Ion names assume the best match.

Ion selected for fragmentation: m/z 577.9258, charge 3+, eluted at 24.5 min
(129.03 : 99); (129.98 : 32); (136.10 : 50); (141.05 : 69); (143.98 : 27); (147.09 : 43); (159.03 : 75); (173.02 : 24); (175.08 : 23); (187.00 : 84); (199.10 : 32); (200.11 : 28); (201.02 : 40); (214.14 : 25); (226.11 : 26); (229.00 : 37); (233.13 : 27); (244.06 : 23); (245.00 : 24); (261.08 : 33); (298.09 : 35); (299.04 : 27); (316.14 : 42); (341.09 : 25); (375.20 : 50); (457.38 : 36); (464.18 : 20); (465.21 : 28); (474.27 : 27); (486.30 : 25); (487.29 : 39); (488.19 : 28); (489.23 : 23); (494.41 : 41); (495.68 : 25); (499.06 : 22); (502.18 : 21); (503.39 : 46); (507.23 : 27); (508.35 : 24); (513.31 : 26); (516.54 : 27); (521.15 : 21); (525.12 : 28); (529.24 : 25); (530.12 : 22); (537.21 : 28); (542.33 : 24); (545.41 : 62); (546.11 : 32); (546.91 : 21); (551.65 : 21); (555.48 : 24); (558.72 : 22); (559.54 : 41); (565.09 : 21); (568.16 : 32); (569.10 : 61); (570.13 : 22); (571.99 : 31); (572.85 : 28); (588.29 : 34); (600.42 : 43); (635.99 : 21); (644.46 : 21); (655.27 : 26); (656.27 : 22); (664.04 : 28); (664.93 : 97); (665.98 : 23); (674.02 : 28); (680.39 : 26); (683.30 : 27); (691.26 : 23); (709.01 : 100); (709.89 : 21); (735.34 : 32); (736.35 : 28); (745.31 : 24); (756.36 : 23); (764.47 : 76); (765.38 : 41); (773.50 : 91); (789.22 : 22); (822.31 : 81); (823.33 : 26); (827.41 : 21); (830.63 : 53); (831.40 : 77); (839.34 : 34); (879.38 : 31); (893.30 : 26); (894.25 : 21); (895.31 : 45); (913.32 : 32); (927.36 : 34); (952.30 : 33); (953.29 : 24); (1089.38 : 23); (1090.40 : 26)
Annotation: 147.09 = y1, 261.08 = y2, 375.20 = y3, 789.22 = y6, 952.30 = y7, 1089.38 = y8, 545.41 = y8^2, 709.01 = y11^2, 773.50 = y12^2, 187.00 = b2, 316.14 = b3, 129.03 = y1-H2O, 159.03 = a2, 571.99 = prec-H2O^3, 136.10 = imm(Y), 953.29 = y7 isotope
Peptide: ADEAQQHYDE(+57.02)INNK [0.70]; ADEAQQH(+57.02)YDEINNK [0.10]; ADEAQQHYD(+57.02)EINNK [0.10]
The site of the modification is ambiguous.
Protein: Tropomyosin (A0A913Y901)
Neutral mass: 1730.756 Da

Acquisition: Derived from Exaiptasia diaphana. The study asks how the identity of the dinoflagellate symbiont (native Breviolum minutum versus non-native Symbiodinium microadriaticum or Durusdinium trenchii) shapes the host proteome and metabolome response of the anemone Aiptasia to heat stress. Inoculated anemones were kept at control temperature or ramped to 32 °C, with 5 replicate jars per symbiont and temperature, and the host fraction was analysed. Sample conditions: material: host tissue fraction (symbionts removed). The proteins had been digested by trypsin. Spectra were recorded on Orbitrap Fusion Lumos using HCD fragmentation. Fragment tolerance: 0.5 m/z.